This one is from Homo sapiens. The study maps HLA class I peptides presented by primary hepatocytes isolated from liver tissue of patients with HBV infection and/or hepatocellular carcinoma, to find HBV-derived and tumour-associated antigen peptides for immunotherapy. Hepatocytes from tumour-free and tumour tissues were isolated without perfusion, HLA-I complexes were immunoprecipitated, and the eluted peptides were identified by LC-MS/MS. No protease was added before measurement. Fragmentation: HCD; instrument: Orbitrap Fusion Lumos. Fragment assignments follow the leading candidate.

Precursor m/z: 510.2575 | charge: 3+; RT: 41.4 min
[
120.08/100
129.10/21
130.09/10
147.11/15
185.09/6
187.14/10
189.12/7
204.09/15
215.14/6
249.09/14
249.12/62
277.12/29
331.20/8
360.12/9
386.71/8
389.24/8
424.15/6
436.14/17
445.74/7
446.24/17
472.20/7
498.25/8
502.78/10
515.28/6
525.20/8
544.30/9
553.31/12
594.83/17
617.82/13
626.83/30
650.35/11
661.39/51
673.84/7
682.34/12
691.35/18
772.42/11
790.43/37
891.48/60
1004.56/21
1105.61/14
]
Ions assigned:
* 147.11 = y1 +K
* 389.24 = y3 +LE
* 661.39 = y6 +GSK
* 331.20 = y6^2
* 790.43 = y7 +E
* 891.48 = y8 +T
* 446.24 = y8^2
* 1004.56 = y9 +L
* 502.78 = y9^2
* 1105.61 = y10 +T
* 553.31 = y10^2
* 626.83 = y11^2 +M(ox)
* 691.35 = y12^2 +E
* 277.12 = b2 +FE
* 424.15 = b3 +M(ox)
* 525.20 = b4 +T
* 129.10 = y1-18
* 130.09 = y1-17
* 772.42 = y7-18
* 386.71 = y7-18^2
* 544.30 = y10-18^2
* 594.83 = y11-64^2
* 617.82 = y11-18^2
* 682.34 = y12-18^2
* 249.12 = a2
* 187.14 = int(TL-28)
* 215.14 = int(TL)
* 249.09 = int(M(ox)T)
* 120.08 = imm. F
Possible identities:
- FEM(ox)TLTEGSKLEK, high, 99%
Monoisotopic mass: 1527.7491 Da | Precursor mass error: +1.1 ppm | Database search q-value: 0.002 | Protein's organism: Homo sapiens